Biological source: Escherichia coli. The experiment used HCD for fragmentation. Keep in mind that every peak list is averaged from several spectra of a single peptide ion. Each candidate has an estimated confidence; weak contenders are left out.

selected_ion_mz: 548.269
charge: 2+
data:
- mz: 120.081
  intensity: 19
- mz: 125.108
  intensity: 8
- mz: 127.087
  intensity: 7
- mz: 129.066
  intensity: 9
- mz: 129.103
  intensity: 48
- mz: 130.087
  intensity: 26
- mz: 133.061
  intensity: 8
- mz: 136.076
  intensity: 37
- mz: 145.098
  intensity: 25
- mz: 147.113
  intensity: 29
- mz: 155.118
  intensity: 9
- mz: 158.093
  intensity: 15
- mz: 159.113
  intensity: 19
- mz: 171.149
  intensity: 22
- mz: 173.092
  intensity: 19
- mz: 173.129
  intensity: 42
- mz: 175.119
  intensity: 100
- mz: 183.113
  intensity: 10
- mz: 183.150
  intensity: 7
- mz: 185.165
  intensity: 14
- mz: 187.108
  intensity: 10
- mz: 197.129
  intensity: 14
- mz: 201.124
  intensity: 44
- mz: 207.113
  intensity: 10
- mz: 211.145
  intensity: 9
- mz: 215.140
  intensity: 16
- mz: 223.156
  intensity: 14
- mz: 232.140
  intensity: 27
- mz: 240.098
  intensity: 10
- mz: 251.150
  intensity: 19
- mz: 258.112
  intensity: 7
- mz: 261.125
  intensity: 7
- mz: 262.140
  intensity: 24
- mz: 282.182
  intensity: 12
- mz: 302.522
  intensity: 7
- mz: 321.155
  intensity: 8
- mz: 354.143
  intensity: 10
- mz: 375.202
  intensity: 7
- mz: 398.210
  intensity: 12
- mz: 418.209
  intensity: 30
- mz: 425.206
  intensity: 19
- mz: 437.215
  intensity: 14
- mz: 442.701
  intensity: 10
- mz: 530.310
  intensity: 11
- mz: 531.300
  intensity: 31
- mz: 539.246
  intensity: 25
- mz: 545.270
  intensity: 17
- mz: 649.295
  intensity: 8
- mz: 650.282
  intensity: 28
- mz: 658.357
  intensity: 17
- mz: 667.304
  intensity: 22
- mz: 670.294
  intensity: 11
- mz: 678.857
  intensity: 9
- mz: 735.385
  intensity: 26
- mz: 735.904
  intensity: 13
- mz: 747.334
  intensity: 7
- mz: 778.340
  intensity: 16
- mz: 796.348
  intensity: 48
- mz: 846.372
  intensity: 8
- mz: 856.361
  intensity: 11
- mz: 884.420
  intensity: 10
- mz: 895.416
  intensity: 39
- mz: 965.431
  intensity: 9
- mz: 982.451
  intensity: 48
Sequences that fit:
1. LSVEQNYDK, probability 99%
Mods: none; Explained intensity: 47%; Stretches of unproven order: none
Fragment ions: [(129.10, "y1-H2O"), (130.09, "y1-NH3"), (136.08, "Y immonium"), (147.11, "y1"), (159.11, "internal-SV-CO"), (173.13, "a2"), (183.11, "b2-H2O"), (187.11, "internal-SV"), (201.12, "b2"), (240.10, "internal-EQ-H2O"), (258.11, "internal-EQ"), (261.13, "y4-H2O^2"), (262.14, "y2"), (282.18, "b3-H2O"), (425.21, "y3"), (539.25, "y4"), (649.30, "y5-H2O"), (650.28, "y5-NH3"), (667.30, "y5"), (778.34, "y6-H2O"), (796.35, "y6"), (895.42, "y7"), (982.45, "y8")]